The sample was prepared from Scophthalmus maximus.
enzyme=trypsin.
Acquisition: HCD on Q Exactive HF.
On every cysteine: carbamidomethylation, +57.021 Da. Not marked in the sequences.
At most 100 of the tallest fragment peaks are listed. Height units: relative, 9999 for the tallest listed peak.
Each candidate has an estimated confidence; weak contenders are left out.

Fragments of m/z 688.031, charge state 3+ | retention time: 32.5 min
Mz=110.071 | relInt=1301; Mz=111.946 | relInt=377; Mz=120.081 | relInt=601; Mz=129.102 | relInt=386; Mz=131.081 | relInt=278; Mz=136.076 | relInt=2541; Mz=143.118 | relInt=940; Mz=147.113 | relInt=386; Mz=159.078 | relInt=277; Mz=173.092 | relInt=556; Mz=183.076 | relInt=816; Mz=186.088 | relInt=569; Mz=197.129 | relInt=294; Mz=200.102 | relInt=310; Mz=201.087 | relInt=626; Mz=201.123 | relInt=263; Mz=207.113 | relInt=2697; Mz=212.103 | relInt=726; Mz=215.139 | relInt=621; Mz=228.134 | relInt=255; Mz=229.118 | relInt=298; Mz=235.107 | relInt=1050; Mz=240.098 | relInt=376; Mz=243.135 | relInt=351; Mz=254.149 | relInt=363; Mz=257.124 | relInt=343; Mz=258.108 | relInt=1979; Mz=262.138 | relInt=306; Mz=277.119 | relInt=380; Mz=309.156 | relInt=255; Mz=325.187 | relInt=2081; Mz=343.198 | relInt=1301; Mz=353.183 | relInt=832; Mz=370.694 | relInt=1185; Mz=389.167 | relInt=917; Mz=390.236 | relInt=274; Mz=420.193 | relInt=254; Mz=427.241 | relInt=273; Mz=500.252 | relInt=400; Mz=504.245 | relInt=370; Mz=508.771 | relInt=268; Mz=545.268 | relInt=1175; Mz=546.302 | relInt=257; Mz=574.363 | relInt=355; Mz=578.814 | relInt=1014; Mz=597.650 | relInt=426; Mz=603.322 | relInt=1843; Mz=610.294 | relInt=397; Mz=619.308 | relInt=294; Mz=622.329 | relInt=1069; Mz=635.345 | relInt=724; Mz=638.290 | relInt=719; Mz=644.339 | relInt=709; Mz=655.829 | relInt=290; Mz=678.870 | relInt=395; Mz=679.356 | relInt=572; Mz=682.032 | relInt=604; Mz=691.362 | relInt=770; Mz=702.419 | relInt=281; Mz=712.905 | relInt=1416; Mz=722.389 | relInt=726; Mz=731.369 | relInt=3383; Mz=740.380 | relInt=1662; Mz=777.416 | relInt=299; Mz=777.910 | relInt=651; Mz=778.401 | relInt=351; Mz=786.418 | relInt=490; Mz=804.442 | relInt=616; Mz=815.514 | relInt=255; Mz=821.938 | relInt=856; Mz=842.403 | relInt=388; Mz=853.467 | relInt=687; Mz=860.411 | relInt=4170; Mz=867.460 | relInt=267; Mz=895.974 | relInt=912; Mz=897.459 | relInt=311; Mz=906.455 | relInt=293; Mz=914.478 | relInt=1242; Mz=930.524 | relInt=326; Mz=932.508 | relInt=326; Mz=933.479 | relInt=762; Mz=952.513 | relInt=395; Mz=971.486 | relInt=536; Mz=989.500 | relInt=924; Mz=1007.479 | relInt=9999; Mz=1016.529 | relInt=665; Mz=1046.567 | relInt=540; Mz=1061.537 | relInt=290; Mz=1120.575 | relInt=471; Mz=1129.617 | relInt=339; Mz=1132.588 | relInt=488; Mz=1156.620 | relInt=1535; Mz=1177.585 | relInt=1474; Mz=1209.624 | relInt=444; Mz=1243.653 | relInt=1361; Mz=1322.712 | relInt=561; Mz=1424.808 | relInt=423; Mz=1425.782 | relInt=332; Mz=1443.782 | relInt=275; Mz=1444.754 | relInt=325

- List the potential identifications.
  GTLGDGHPVVIYLHGNVGTR
Certainty: secure, 99%
Alternative assignments: none in contention

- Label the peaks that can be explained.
  546.302: y(5) | 603.322: y(6) | 740.380: y(7) | 370.694: y(7)++ | 853.467: y(8) | 427.241: y(8)++ | 1016.529: y(9) | 508.771: y(9)++ | 1129.617: y(10) | 1424.808: y(13) | 712.905: y(13)++ | 867.460: y(16)++ | 895.974: y(17)++ | 597.650: y(17)+++ | 952.513: y(18)++ | 635.345: y(18)+++ | 159.078: b(2) | 638.290: b(7) | 933.479: b(10) | 1046.567: b(11) | 1209.624: b(12) | 1322.712: b(13) | 500.252: y(9)-NH3++ | 254.149: b(3)-H2O | 131.081: a(2) | 610.294: a(7) | 682.032: precursor-H2O+++ | 110.071: immonium H | 136.076: immonium Y
Likely co-fragmented peptide: AYGQAQSISPEDIQALKDK [z=3] - 147.113: y(1) | 235.107: b(2) | 262.138: y(2) | 390.236: y(3) | 702.419: y(6) | 930.524: y(8) | 1156.620: y(10) | 1243.653: y(11) | 1443.782: y(13)